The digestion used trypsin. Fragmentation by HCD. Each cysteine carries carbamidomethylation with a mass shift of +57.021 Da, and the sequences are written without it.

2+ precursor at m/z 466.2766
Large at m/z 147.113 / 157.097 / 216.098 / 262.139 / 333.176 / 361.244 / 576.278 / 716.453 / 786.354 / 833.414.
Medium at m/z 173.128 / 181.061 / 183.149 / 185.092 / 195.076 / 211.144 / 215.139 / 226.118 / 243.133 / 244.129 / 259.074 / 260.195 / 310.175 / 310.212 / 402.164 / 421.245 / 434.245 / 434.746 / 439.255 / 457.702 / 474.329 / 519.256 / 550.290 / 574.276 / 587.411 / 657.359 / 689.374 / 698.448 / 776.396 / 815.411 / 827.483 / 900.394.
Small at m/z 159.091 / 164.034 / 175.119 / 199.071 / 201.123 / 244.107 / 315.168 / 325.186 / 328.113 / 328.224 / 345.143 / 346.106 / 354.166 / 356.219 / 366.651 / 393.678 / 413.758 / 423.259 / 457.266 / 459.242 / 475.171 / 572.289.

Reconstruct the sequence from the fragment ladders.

In neutral form, the 2+ precursor at m/z 466.2766 has a mass of 930.539 Da.

The y ladder begins at 19.018 (water plus a proton) and is read from the C-terminus:
y1 147.113: +128.095 = K
y2 260.195: +113.082 = L/I
y3 361.244: +101.049 = T
y4 474.329: +113.085 = L/I
y5 587.411: +113.082 = L/I
y6 716.453: +129.042 = E
Gap between the last y ion and the whole peptide (MH+): 215.09 = a gap that may be N + T, or Q + S (this step gives no order)

b series, N-terminal end first, starting from the mass of a proton (1.007):
b2 216.098: +215.091 = a gap that may be N + T, or Q + S (this step gives no order)
b3 345.143: +129.045 = E

That gives [215.091 Da]ELLTLK; these steps do not settle the rest. L = Leu or Ile.

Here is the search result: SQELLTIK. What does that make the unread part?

SQ accounts for the 215.091 gap (calc. 215.091).
Peptide mass: 930.539 Da (calculated).

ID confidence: 0.99
Fragment assignments: 716.453 is y6; 147.113 is y1; 216.098 is b2; 361.244 is y3; 827.483 is y7-NH3; 587.411 is y5; 260.195 is y2; 474.329 is y4; 698.448 is y6-H2O; 310.212 is int LLT-H2O; 457.266 is p-H2O 2+; 328.113 is b3-NH3; 328.224 is int LLT; 356.219 is int ELL; 199.071 is b2-NH3; 345.143 is b3; 413.758 is y7-H2O 2+
Likely co-fragmented peptide: VGEPLNPDDFHR, charge 3, m/z 465.89; its peaks: 157.097 is b2; 175.119 is y1; 459.242 is y3; 574.276 is y4; 786.354 is y6; 900.394 is y7